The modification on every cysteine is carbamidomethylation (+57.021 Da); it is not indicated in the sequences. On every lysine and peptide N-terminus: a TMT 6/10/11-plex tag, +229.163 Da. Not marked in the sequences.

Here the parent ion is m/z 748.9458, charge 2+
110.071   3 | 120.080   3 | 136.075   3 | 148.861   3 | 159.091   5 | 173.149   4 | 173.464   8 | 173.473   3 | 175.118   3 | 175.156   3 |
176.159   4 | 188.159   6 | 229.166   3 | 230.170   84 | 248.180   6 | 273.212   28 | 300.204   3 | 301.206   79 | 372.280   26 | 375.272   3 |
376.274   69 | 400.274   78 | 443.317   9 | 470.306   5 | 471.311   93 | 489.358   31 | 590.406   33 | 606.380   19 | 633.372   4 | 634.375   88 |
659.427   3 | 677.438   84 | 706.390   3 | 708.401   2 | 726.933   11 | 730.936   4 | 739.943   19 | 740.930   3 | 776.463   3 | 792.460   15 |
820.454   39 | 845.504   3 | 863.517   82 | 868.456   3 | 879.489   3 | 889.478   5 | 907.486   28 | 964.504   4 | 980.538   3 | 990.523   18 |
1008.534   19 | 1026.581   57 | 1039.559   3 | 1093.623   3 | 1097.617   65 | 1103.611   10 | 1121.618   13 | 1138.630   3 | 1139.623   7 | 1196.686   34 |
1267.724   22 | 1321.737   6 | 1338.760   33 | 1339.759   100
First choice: AVAYWSTLK (confident, 99%)
Monoisotopic mass: 1495.8804 Da
Error: -2.3 ppm
Backbone bonds with an ion: 8 of 8
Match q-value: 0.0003
From protein: 3-isopropylmalate dehydratase (CTHT_0030240, G0S3Q4)
Position in protein: 272-280
Interpreted peaks: 136.075 (Imm-Y), 159.091 (Imm-W), 230.170 (tag ion), 273.212 (a1), 301.206 (b1), 372.280 (a2), 376.274 (y1), 400.274 (b2), 443.317 (a3), 471.311 (b3), 489.358 (y2), 590.406 (y3), 606.380 (a4), 634.375 (b4), 659.427 (y4-H2O), 677.438 (y4), 739.943 (parent-H2O(2+)), 792.460 (a5), 820.454 (b5), 845.504 (y5-H2O), 863.517 (y5), 879.489 (a6), 889.478 (b6-H2O), 907.486 (b6), 980.538 (a7), 990.523 (b7-H2O), 1008.534 (b7), 1026.581 (y6), 1093.623 (a8), 1097.617 (y7), 1103.611 (b8-H2O), 1121.618 (b8), 1196.686 (y8)

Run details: Sample: Thermochaetoides thermophila. Sample conditions: strain: CGMCC 3.17990; material: mycelium; medium: CCM medium; time: 3 days growth; temperature: 30, 50 and 55 °C mixed in one TMT set; fraction: 12. Proteolysis: trypsin. The instrument in this experiment was Q Exactive Plus; ions were fragmented by HCD.